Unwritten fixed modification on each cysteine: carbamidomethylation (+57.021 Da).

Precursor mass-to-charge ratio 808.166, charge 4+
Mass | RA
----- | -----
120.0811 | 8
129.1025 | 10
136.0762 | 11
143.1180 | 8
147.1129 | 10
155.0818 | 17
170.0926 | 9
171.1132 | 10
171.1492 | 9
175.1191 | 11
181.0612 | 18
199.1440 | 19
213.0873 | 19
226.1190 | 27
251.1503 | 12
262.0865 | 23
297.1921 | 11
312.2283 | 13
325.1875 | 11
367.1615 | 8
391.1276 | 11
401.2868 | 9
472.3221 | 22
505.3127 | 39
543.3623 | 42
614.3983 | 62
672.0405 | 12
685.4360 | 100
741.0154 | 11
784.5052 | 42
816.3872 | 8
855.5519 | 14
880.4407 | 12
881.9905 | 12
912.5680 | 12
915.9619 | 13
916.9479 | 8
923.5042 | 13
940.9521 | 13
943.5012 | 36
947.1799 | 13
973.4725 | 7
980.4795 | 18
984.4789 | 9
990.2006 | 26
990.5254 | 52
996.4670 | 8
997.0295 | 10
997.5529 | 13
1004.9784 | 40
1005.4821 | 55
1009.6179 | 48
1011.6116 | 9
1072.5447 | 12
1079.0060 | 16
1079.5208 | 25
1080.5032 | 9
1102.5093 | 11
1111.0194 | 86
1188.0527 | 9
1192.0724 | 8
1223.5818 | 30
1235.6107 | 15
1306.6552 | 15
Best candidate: NM[Oxidation]EAGAGRASYISSARLEQPDPGAVAAAAILR
How sure: firm
Chemical formula: C136H225N43O46S | Explained intensity: 66% | Observed mass: 3228.635 Da | Order not shown by the fragments: N1-M2, G5-E18, P20-D21
Peak labels:
136.08 → immonium Y
143.12 → int. AV-CO
155.08 → int. PG
171.11 → int. AV
175.12 → y1
213.09 → int. PD
226.12 → int. QP
262.09 → b2
325.19 → int. PGAV
367.16 → int. PDPG
391.13 → b3
401.29 → y3
472.32 → y4
505.31 → y11++
543.36 → y5
614.40 → y6
685.44 → y7
741.02 → b21+++
784.51 → y8
855.55 → y9
912.57 → y10
923.50 → y28+++
940.95 → b18++
947.18 → y29+++
990.20 → y30+++
996.47 → b19-NH3++
1004.98 → b19++
1005.48 → b19++ M+1
1009.62 → y11
1102.51 → b21-NH3++
1111.02 → b21++
1188.05 → b23++
1223.58 → b24++

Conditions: Organism(s): Homo sapiens. The sample: method: Q Exactive, LC-MS/MS. The proteins were cleaved with trypsin. The technique used to fragment the peptides was HCD.